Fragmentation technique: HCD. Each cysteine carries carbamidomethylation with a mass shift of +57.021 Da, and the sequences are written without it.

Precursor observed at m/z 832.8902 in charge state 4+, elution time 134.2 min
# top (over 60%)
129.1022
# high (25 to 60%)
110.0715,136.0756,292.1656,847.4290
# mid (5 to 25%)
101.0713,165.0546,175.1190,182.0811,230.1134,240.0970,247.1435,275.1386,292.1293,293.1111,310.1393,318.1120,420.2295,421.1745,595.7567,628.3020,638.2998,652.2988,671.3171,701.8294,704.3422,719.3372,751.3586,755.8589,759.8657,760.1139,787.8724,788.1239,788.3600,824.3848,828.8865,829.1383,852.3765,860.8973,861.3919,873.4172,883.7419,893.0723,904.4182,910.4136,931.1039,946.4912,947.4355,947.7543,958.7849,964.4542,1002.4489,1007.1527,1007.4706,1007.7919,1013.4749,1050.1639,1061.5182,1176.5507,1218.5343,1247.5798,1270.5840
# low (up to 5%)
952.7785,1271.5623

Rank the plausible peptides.
* YKQESSESHNIVITEHEVAQDDHLTQQY | 99%

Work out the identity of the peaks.
Imm-H at 110.07, Imm-Y at 136.08, b2 at 292.17, y2-18 at 292.13, b17^3+ at 671.32, y1 at 182.08, y2-17 at 293.11, b10^2+ at 595.76, b3 at 420.23, y2 at 310.14, b11^2+ at 652.30, y7 at 904.42, b12^2+ at 701.83, b15^2+ at 873.42, b7 at 852.38, y10 at 1218.53, Imm-Q at 101.07, y17^2+ at 1013.47, internal-TQ at 230.11, b4^2+ at 275.14, b23^3+ at 893.07, b16^3+ at 628.30, b25^3+ at 964.45, y3-17 at 421.17, b18^3+ at 704.34, b26^3+ at 1007.15, y18-17^2+ at 1061.52, b22^2+ at 1270.58